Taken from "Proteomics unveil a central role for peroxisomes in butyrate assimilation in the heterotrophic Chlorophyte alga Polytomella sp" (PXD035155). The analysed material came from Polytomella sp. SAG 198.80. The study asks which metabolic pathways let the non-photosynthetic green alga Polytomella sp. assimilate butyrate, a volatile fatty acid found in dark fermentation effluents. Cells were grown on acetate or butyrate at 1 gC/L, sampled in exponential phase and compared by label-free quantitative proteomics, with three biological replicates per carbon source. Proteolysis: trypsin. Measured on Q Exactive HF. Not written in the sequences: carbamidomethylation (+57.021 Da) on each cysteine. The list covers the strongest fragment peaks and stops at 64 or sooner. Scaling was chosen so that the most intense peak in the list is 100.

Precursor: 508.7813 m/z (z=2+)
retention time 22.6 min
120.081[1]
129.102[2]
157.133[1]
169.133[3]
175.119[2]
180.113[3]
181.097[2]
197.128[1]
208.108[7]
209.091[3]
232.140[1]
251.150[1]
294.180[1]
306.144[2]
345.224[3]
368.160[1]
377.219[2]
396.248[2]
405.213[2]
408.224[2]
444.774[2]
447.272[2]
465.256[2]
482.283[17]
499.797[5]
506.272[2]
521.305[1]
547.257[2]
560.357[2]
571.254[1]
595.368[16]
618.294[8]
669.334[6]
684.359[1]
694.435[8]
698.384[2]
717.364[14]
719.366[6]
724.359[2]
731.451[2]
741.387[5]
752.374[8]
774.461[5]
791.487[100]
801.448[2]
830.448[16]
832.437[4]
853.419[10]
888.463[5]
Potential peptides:
1) KFGYINFK, probable, 90%
PTMs: none
Chemical formula: C51H73N11O11
Calculated monoisotopic mass: 1015.5491 Da
Error: -1.0 ppm
Intensity explained: 11%
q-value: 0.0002
Precursor neutral mass: 1015.548 Da
Order taken from the database: F7-K8
Peak labels:
imm F	120.081
y1-H2O	129.102
y2	294.180
y3	408.224
y4	521.305
y5	684.359
y6-NH3	724.359
y6	741.387
b7-NH3	853.419
y7	888.463